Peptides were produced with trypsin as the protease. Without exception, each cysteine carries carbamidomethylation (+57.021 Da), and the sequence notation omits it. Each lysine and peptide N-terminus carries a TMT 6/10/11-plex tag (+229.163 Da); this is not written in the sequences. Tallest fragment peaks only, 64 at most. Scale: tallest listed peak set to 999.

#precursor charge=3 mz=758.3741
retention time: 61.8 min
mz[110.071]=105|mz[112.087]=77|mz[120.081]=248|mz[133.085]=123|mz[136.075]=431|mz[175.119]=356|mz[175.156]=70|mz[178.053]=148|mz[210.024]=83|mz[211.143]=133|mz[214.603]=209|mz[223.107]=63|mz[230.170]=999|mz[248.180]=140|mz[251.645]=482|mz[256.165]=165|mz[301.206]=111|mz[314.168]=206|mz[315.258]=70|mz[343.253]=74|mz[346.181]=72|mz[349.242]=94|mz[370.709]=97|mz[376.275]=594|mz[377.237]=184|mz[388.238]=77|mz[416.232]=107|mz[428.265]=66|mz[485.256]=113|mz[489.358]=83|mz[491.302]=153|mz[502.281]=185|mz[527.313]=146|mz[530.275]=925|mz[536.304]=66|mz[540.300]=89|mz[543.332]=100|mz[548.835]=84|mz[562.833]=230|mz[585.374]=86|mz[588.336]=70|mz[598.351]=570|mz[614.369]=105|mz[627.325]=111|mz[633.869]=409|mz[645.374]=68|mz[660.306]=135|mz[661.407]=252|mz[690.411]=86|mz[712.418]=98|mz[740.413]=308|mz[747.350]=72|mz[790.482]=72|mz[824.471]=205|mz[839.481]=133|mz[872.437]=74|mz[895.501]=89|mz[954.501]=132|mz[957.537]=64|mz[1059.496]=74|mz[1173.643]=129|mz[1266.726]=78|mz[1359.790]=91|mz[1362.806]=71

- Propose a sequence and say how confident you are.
  GENPLVDSYSAFFDNGRR
ID confidence: 99%

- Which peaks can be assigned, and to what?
  - cleaved tag, 230.170
- b3, 530.275
- y4 2+, 251.645
- imm(Y), 136.075
- y1, 175.119
- b5, 740.413
- imm(F), 120.081
- y4, 502.281
- y11 2+, 660.306
- b6, 839.481
- b7, 954.501
- y4-NH3, 485.256
- b4, 627.325
- b2, 416.232
- a5, 712.418
- imm(R-NH3), 112.087
- y3, 388.238
- y6-NH3, 747.350